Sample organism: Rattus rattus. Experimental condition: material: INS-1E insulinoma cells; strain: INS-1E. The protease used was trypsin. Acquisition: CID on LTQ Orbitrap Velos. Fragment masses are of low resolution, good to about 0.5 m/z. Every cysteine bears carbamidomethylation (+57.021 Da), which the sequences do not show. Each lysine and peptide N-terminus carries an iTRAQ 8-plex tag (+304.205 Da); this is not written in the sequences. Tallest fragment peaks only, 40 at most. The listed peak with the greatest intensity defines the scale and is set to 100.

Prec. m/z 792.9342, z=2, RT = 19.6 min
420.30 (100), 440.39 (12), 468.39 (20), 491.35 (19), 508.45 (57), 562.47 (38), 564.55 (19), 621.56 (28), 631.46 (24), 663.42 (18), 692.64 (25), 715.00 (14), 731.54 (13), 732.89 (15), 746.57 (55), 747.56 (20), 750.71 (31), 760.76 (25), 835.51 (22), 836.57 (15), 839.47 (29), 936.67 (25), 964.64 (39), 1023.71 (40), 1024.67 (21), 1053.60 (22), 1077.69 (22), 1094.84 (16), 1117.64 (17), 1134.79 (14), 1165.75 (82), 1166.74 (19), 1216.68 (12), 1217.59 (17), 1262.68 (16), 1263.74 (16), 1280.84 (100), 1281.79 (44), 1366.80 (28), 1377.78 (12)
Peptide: DAASGEEIGK
Match confidence: secure
Not ruled out: nothing close
Modified residues: only the fixed ones | Chemical formula: C53[13C]14H113N17[15N]2O24 | Calculated monoisotopic mass: 1583.8616 Da | Share of listed intensity explained: 54% | Protein match: Thimet oligopeptidase (Thop1, P24155) | Position in protein: 401-410 | Measured neutral mass: 1583.854 Da | Order not shown by the fragments: none
Peak identities:
ion	m/z
b1	420.30
y5²⁺	440.39
b2	491.35
y2	508.45
b3	562.47
y3	621.56
b4-H2O	631.46
y4	750.71
b6	835.51
b6 M+1	836.57
y6	936.67
b7	964.64
y7	1023.71
y7 M+1	1024.67
b8	1077.69
y8	1094.84
b9	1134.79
y9	1165.75
y9 M+1	1166.74